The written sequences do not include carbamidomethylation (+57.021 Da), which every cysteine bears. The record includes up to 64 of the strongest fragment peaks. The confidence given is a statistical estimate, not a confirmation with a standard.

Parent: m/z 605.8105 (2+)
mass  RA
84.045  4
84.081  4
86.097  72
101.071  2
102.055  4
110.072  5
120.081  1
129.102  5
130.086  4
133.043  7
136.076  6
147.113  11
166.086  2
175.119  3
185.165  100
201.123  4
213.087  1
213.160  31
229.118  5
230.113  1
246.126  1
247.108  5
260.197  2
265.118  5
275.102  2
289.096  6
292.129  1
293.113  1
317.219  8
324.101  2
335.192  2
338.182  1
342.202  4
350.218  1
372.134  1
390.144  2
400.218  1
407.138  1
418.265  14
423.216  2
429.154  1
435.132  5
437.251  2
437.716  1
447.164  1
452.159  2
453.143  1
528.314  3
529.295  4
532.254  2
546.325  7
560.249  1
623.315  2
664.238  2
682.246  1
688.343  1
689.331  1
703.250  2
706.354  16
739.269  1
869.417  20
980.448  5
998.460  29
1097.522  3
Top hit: LVEYCQTGIK
Confidence in the match: high, 99%
Formula: C53H87N13O17S | Precursor error: +0.1 ppm | Bonds covered: 9 of 9 | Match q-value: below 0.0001 | Taxon: Dicentrarchus labrax | Residues the ladder does not order: none
Identified fragments: 84.045: imm(E-H2O), 84.081: imm(K-NH3), 86.097: imm(L/I), 101.071: imm(Q), 102.055: imm(E), 129.102: y1-H2O, 130.086: y1-NH3, 133.043: imm(C(cam)), 136.076: imm(Y), 147.113: y1, 185.165: a2, 201.123: int(VE-CO), 213.160: b2, 229.118: int(VE), 230.113: int(QT), 260.197: y2, 265.118: int(EY-CO), 275.102: int(EY-H2O), 289.096: int(CQ), 293.113: int(EY), 317.219: y3, 324.101: int(YC), 342.202: b3, 372.134: int(CQT-H2O), 390.144: int(CQT), 400.218: int(QTGI), 418.265: y4, 435.132: int(EYC-H2O), 447.164: int(CQTG), 452.159: int(YCQ), 453.143: int(EYC), 528.314: y5-H2O, 529.295: y5-NH3, 546.325: y5, 688.343: y6-H2O, 689.331: y6-NH3, 706.354: y6, 869.417: y7, 980.448: y8-H2O, 998.460: y8, 1097.522: y9

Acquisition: The sample was taken from Dicentrarchus labrax. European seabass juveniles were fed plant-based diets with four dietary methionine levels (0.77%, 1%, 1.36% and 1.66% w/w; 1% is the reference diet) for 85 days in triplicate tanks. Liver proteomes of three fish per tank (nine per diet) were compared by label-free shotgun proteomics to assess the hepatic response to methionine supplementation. Conditions of this sample: material: liver; time: 85 days of feeding. Cleaved with trypsin. Spectrometer: Q Exactive.